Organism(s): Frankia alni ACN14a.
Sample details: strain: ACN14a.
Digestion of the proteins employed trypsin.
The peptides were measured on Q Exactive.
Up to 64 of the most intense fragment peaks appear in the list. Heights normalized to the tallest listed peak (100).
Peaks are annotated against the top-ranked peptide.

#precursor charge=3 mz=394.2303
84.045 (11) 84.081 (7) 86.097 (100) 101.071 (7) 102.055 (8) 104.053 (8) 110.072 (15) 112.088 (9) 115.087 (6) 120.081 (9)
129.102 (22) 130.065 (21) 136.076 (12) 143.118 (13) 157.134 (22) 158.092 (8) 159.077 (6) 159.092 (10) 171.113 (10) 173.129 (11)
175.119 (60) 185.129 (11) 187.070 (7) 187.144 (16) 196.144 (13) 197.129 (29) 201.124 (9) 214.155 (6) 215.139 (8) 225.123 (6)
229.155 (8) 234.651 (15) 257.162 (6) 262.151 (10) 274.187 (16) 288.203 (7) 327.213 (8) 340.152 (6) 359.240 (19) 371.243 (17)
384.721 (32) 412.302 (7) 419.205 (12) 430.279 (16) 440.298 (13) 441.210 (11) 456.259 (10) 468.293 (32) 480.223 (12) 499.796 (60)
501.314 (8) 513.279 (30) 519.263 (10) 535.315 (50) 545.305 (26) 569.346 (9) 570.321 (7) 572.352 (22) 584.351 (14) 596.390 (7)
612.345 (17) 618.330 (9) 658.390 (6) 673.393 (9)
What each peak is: 175.119 = y1, 274.187 = y2, 371.243 = y3, 468.293 = y4, 234.651 = y4++, 569.346 = y5, 456.259 = b4, 513.279 = b5, 612.345 = b6, 158.092 = y1-NH3, 257.162 = y2-NH3, 584.351 = a6, 86.097 = imm L/I, 112.088 = imm R-NH3
Proposed peptide: RLADGVTPPVR
Conf.: secure, 99%
PTMs: none | Formula: C51H89N17O15 | Calculated monoisotopic mass: 1179.6724 Da | Backbone bonds with an ion: 7 of 10 | Precursor neutral mass: 1179.669 Da | Residues whose order the peaks leave open: R1-D4